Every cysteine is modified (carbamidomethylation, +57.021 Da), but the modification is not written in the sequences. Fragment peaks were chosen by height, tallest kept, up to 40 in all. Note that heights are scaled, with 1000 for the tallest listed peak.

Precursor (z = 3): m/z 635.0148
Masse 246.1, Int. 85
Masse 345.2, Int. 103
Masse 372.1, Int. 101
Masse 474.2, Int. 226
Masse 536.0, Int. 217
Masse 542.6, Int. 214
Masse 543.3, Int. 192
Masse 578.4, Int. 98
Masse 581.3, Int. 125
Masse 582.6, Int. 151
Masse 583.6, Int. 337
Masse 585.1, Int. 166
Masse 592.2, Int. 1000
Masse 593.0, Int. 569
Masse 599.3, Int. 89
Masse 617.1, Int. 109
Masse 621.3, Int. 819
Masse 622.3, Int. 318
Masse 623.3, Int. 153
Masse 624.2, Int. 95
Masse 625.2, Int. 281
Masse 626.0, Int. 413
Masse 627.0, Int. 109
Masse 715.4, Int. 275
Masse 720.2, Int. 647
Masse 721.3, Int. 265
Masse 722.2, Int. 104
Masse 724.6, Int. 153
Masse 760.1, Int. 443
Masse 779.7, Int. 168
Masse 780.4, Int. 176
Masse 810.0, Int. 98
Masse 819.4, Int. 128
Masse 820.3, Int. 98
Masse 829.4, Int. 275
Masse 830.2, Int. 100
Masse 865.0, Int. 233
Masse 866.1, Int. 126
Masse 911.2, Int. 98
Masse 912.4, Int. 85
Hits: {"ATLVAEKNEQVVFEVAR": "firm"}
Modifications: none
Elemental formula: C84H139N23O27
Calculated mass: 1902.0211 Da
Precursor mass error: +0.8 ppm
Matched intensity: 58%
Bonds covered: 10 of 16
Protein match: Large ribosomal subunit protein uL23 (rplW, B2UEL7)
Residues the ladder does not order: A1-V4, K7-Q10
Ions assigned:
Masse 246.1, Int. 85 = y2
Masse 345.2, Int. 103 = y3
Masse 372.1, Int. 101 = n/a
Masse 474.2, Int. 226 = y4
Masse 536.0, Int. 217 = n/a
Masse 542.6, Int. 214 = b10++
Masse 543.3, Int. 192 = n/a
Masse 578.4, Int. 98 = n/a
Masse 581.3, Int. 125 = n/a
Masse 582.6, Int. 151 = n/a
Masse 583.6, Int. 337 = n/a
Masse 585.1, Int. 166 = b6
Masse 592.2, Int. 1000 = b11++
Masse 593.0, Int. 569 = n/a
Masse 599.3, Int. 89 = n/a
Masse 617.1, Int. 109 = n/a
Masse 621.3, Int. 819 = y5
Masse 622.3, Int. 318 = y5 M+1
Masse 623.3, Int. 153 = n/a
Masse 624.2, Int. 95 = n/a
Masse 625.2, Int. 281 = n/a
Masse 626.0, Int. 413 = n/a
Masse 627.0, Int. 109 = n/a
Masse 715.4, Int. 275 = b13++ or y12-H2O++
Masse 720.2, Int. 647 = y6
Masse 721.3, Int. 265 = y6 M+1
Masse 722.2, Int. 104 = n/a
Masse 724.6, Int. 153 = y12++
Masse 760.1, Int. 443 = y13++
Masse 779.7, Int. 168 = b14++
Masse 780.4, Int. 176 = n/a
Masse 810.0, Int. 98 = n/a
Masse 819.4, Int. 128 = y7
Masse 820.3, Int. 98 = n/a
Masse 829.4, Int. 275 = b15++
Masse 830.2, Int. 100 = n/a
Masse 865.0, Int. 233 = b16++
Masse 866.1, Int. 126 = n/a
Masse 911.2, Int. 98 = n/a
Masse 912.4, Int. 85 = n/a

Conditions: The digestion used trypsin. Instrument used: LTQ Orbitrap. Fragment masses are of low resolution, good to about 0.5 m/z.